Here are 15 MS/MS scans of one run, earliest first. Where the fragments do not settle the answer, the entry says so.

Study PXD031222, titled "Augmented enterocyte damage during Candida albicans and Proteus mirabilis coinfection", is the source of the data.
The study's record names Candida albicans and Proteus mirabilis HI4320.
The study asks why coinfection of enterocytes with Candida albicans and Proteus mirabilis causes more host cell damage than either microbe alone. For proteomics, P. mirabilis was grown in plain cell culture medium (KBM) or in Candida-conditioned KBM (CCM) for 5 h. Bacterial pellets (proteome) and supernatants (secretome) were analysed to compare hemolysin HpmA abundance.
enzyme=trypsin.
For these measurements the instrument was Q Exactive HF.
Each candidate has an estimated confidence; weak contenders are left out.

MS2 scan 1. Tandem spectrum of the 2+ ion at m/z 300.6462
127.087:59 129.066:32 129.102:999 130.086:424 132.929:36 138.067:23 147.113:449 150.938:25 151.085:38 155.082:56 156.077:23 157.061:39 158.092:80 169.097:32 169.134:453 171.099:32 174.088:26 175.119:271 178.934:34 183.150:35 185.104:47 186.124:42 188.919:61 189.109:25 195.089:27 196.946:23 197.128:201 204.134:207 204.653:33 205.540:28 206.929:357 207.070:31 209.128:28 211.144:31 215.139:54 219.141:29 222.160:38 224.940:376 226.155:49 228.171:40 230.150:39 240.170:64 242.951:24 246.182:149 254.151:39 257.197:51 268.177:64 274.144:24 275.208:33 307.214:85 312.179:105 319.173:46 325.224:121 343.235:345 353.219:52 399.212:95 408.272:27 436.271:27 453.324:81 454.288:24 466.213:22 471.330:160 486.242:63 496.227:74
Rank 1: unidentified

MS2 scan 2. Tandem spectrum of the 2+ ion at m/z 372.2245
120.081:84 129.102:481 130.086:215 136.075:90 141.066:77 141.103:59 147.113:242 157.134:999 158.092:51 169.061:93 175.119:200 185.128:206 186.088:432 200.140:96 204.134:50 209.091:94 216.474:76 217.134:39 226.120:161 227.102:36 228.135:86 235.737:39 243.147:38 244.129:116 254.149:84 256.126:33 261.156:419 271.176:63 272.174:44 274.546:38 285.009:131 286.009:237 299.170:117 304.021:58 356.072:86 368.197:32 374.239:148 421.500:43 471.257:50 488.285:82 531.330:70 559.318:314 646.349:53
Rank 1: ALANINK (0.90)
Fragment annotation:
- y1, 147.113
- y2, 261.156
- y3, 374.239
- y4, 488.285
- y5, 559.318
- b2, 185.128
- y1-H2O, 129.102
- y1-NH3, 130.086
- y2-H2O, 243.147
- y2-NH3, 244.129
- y4-NH3, 471.257
- a2, 157.134
- internal AN-CO, 158.092
- internal AN, 186.088
- internal NI-CO, 200.140
- internal NI, 228.135
- internal LAN, 299.170

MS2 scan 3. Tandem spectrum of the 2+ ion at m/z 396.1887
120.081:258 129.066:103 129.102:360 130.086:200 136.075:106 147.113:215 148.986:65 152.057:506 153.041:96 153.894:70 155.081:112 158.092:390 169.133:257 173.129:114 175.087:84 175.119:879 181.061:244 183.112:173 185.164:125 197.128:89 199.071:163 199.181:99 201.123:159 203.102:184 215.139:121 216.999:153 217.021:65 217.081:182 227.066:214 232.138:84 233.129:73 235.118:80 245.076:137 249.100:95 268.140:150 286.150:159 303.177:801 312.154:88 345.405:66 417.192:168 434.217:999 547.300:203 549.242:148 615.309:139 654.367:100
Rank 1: EDIMGAR (0.80)
Fragment annotation:
- y1, 175.119
- y3, 303.177
- y4, 434.217
- y5, 547.300
- b2, 245.076
- y1-NH3, 158.092
- y3-NH3, 286.150
- y4-NH3, 417.192
- b2-H2O, 227.066
- a2, 217.081
- internal GA, 129.066

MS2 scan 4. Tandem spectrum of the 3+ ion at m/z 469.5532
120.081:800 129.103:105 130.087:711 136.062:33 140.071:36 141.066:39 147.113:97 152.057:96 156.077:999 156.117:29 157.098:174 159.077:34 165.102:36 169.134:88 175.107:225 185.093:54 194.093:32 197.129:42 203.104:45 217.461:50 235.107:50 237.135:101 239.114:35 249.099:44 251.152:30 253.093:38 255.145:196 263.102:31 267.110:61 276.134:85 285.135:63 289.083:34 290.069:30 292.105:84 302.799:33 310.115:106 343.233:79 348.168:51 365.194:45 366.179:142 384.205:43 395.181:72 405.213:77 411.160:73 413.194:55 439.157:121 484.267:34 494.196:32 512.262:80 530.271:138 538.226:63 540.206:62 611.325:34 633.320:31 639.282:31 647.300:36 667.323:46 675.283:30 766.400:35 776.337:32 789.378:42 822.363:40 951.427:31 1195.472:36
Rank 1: unassigned

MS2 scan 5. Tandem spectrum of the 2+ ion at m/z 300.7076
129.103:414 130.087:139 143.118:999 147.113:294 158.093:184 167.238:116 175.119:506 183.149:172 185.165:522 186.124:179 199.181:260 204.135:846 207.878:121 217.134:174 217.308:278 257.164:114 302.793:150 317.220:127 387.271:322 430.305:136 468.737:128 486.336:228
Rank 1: no peptide assigned

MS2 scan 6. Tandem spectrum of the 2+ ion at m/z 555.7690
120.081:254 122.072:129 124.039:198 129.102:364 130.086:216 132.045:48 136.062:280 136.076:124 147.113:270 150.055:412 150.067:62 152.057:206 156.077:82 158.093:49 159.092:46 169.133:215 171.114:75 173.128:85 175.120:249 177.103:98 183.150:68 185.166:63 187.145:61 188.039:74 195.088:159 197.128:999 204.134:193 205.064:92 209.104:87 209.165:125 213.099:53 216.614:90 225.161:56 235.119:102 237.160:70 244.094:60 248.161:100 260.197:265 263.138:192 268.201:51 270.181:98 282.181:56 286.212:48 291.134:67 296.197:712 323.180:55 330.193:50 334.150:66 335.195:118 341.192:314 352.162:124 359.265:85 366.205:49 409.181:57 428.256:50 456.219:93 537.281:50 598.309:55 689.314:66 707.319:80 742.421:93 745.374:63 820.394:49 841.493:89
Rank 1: no confident match

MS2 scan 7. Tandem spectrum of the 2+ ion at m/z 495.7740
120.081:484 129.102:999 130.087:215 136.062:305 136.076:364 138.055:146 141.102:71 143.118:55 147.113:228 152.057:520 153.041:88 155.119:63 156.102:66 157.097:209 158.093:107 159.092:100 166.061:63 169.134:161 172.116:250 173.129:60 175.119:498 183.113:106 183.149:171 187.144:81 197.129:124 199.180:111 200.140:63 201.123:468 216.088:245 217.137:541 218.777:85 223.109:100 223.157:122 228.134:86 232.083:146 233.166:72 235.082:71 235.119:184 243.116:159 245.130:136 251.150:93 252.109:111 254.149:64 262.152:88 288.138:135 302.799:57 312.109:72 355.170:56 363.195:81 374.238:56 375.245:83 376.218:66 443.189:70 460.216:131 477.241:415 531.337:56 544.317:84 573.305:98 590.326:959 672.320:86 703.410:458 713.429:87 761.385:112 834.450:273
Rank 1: unknown

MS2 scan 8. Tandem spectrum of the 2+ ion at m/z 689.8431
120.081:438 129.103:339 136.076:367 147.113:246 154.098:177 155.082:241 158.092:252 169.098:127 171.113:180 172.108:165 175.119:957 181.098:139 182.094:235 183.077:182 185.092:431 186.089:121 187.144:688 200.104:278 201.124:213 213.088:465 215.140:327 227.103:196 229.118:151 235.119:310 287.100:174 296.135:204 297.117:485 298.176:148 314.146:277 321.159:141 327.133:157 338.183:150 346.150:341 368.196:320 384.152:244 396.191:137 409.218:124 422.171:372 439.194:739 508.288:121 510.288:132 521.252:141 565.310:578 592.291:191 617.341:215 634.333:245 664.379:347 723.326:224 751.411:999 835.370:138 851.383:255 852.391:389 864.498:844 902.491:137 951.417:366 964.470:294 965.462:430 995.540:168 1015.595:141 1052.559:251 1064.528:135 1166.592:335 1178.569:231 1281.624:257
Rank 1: no reliable match

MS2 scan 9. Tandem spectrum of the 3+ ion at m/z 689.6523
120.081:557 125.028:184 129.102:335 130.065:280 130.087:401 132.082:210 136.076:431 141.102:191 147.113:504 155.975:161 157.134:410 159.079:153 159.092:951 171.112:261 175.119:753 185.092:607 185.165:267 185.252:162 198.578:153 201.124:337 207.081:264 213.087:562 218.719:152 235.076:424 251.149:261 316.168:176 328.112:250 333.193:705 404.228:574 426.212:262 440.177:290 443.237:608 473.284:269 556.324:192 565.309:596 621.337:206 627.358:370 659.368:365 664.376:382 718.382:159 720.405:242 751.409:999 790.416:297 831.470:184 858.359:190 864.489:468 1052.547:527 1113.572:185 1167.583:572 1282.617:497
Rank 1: unassigned

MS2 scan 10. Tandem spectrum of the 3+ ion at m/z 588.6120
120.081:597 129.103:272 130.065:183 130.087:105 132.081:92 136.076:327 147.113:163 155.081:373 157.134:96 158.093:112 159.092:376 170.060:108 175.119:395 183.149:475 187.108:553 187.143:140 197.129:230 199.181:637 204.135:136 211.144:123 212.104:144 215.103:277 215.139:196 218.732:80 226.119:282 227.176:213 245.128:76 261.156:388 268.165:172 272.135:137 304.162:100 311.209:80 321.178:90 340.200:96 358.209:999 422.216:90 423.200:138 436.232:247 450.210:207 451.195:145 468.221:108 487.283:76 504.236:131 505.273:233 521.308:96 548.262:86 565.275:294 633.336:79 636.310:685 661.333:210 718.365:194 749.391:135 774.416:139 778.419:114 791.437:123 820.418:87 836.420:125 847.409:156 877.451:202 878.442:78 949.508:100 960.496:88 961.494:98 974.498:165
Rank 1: none found
Several fragments fit a peptide of similar m/z: QTTHPLLPGAIAEFNR, 3+, precursor 588.98. Ions: y1 175.119, y3 436.232, b4 468.221, b5 565.275, y5 636.310, y6 749.391, b7 791.437, y8 877.451

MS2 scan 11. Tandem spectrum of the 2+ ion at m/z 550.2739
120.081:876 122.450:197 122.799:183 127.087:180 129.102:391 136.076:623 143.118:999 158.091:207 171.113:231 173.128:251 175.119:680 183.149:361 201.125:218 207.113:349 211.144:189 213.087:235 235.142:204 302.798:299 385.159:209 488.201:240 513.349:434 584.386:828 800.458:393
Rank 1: no confident match

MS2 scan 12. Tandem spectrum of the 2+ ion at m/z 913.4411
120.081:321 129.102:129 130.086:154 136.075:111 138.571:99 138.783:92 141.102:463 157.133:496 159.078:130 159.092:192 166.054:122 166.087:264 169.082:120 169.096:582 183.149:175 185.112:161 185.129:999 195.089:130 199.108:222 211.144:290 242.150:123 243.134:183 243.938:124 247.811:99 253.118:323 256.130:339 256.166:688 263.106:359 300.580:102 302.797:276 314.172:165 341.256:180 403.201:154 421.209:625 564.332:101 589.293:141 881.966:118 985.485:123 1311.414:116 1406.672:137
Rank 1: unidentified

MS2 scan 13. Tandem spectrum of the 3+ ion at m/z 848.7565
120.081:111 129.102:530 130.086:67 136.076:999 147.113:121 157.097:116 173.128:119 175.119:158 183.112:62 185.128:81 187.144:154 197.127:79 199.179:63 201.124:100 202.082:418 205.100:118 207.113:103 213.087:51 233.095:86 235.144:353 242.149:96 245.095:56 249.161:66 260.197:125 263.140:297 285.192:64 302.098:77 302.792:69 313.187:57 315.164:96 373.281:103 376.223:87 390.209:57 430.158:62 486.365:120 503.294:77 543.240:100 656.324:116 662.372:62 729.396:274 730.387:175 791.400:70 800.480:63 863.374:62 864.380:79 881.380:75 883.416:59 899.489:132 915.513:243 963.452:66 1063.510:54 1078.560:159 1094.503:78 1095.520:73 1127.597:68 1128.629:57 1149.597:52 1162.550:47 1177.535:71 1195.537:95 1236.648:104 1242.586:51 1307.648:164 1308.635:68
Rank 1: DPTLPEDENETTQGISTETIIIK (0.60)
Fragment annotation:
- y1, 147.113
- y2, 260.197
- y3, 373.281
- y3++, 187.144
- y4, 486.365
- b2, 213.087
- y1-H2O, 129.102
- y1-NH3, 130.086
- y7-NH3, 800.480

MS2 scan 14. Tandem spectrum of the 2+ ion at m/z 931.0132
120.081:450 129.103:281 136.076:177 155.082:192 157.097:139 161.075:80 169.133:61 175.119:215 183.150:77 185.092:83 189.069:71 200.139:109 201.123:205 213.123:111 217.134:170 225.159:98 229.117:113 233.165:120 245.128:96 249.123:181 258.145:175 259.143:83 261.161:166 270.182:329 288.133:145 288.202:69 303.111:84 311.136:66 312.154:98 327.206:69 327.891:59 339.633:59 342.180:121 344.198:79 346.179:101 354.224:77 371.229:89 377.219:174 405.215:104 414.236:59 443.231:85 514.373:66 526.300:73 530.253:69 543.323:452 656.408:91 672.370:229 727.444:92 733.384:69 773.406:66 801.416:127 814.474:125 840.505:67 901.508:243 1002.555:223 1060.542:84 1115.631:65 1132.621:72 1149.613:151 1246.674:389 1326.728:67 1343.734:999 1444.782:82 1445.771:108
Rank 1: VTGGVPNNKVTYLETLR (0.30)
Fragment annotation:
- y1, 175.119
- y2, 288.202
- b2, 201.123
- b3, 258.145
- b5, 414.236
- b13, 1343.734
- b13++, 672.370
- Imm-Y, 136.076

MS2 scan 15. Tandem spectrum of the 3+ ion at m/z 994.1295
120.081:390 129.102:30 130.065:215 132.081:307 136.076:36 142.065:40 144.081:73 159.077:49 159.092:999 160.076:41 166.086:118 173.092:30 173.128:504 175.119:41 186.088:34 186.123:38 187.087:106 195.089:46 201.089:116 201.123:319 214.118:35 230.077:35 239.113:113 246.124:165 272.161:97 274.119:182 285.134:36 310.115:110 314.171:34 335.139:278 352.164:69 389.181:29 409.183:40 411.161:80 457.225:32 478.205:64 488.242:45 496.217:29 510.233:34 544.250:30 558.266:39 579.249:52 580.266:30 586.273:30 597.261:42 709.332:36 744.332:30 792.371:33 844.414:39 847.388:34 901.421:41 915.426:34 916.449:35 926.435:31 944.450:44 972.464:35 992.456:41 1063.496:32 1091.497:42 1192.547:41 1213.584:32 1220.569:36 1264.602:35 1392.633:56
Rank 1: not identified